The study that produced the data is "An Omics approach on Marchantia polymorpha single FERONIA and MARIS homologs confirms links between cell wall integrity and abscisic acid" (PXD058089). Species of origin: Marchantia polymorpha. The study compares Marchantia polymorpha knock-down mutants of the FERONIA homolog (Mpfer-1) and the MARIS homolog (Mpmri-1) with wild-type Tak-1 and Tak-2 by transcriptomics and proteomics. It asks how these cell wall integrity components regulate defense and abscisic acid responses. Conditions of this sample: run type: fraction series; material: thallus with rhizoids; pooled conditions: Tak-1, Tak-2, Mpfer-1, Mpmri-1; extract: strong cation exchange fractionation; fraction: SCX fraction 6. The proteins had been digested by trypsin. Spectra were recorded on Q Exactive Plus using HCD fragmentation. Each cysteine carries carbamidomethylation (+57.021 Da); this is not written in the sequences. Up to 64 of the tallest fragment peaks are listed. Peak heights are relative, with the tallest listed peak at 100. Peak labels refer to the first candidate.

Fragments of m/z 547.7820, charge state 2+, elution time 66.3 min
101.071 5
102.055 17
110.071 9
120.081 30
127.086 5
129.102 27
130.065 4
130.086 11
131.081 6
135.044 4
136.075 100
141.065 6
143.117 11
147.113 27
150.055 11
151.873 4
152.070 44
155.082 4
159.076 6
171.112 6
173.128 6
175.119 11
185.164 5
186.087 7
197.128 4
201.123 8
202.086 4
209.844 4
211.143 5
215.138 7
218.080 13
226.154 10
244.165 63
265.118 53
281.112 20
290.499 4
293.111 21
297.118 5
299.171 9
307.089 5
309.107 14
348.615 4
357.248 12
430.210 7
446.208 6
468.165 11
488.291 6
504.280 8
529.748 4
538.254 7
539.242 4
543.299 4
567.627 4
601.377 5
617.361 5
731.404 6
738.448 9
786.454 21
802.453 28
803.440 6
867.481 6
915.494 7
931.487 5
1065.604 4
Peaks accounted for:
147.113 → y1
244.165 → y2
357.248 → y3
504.280 → y4
617.361 → y5
731.404 → y6
802.453 → y7
931.487 → y8
293.111 → b2
129.102 → y1-H2O
130.086 → y1-NH3
226.154 → y2-H2O
738.448 → y7-CH4SO
265.118 → a2
186.087 → AN internal
211.143 → LP internal
299.171 → ANL internal
102.055 → E immonium
136.075 → Y immonium
Leading candidate: YEANLM[Oxidation]LPK (99%)
Formula: C49H79N11O15S; Error: +1.5 ppm; Explained intensity: 53%; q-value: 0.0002; Protein: Dirigent protein (Mp_6g11940, A0AAF6BR28); Location: 165-173